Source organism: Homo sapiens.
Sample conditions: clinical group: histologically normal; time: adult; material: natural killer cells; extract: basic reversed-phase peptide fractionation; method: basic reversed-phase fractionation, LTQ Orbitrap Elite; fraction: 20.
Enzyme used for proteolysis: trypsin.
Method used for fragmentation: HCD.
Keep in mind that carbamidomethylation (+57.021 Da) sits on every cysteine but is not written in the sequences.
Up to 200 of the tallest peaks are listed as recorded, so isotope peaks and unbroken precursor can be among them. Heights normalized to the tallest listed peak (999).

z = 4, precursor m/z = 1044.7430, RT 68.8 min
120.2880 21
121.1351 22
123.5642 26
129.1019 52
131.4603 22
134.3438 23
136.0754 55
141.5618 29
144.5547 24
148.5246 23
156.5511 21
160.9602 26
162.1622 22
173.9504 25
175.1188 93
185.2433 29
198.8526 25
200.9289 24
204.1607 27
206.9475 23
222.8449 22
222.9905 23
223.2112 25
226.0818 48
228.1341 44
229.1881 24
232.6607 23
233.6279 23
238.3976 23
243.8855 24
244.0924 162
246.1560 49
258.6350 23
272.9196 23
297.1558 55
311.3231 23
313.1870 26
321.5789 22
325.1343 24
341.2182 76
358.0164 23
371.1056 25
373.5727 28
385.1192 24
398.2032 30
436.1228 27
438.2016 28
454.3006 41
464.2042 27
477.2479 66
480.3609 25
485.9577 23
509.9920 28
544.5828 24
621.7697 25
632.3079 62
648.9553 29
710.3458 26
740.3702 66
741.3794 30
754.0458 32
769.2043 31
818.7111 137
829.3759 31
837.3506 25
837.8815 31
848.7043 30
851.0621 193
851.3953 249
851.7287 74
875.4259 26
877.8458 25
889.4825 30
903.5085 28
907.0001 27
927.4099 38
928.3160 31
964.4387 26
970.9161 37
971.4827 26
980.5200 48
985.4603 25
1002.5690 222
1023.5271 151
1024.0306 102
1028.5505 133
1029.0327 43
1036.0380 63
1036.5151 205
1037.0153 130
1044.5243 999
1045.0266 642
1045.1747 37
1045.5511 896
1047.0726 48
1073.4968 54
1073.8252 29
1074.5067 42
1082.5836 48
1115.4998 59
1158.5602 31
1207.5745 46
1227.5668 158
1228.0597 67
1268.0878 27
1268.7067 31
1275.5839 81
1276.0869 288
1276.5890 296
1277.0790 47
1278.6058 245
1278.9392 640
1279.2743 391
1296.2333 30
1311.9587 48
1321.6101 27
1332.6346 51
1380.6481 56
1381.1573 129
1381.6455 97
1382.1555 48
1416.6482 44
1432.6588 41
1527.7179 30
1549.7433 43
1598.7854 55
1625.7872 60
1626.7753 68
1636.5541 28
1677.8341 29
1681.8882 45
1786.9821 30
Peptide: ENVPENSRPATGYPLPPQIFN[Deamidated]ESQYRGDYDAFFEAR [about even] or ENVPENSRPATGYPLPPQ[Deamidated]IFNESQYRGDYDAFFEAR [less likely]
These differ only in where the modification sits.
Precursor neutral mass: 4174.943 Da
Peak labels under the best match: 136.0754 imm Y, 175.1188 y1, 226.0818 b2-H2O, 244.0924 b2, 246.1560 y2, 740.3702 y6, 741.3794 y6 iso1, 818.7111 y20+++, 851.0621 y21+++, 851.3953 y21+++ iso1, 851.7287 y21+++ iso2, 927.4099 y15++, 1115.4998 y9-H2O, 1227.5668 y20++, 1228.0597 y20++ iso1, 1276.0869 y21++, 1276.5890 y21++ iso1, 1278.6058 y33+++, 1278.9392 y33+++ iso1, 1279.2743 y33+++ iso2, 1332.6346 y22++, 1381.1573 y23++, 1625.7872 b15